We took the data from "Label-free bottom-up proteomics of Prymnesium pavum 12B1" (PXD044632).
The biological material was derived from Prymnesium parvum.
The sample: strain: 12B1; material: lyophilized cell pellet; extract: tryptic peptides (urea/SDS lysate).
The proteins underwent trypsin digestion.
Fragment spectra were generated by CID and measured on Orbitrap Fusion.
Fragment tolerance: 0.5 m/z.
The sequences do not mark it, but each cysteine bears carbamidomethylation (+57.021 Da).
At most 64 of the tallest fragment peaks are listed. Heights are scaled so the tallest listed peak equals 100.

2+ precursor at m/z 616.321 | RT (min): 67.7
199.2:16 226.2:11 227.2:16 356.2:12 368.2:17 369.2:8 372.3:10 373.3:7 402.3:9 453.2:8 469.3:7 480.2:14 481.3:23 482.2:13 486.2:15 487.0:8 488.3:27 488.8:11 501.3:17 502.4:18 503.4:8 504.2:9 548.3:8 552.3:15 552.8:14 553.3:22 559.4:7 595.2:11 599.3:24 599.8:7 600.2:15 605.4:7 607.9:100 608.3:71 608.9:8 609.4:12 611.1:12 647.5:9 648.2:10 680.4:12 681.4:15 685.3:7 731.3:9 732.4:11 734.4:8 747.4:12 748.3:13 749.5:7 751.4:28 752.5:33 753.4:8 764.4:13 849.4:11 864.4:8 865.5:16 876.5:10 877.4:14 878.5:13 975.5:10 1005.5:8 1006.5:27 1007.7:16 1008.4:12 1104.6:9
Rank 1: PGAAALAAEGFTR
Confidence: 0.99
Alternatives: none
Modifications: none
Chemical formula: C54H86N16O17
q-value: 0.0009
Protein match: ArsA/GET3 Anion-transporting ATPase-like domain-containing protein (AB1Y20_023638, A0AB34JGU9)
Protein positions: 203-215
Organism: Prymnesium parvum
Neutral mass: 1230.627 Da
Peak annotations:
226.2,b3
368.2,b5
453.2,a6
480.2,y4
481.3,b6
552.3,b7
605.4,b8-H2O
680.4,y6
734.4,b9-H2O or y7-NH3
751.4,y7
752.5,b9
753.4,b9 iso1
864.4,y8
1006.5,y10
1007.7,y10 iso1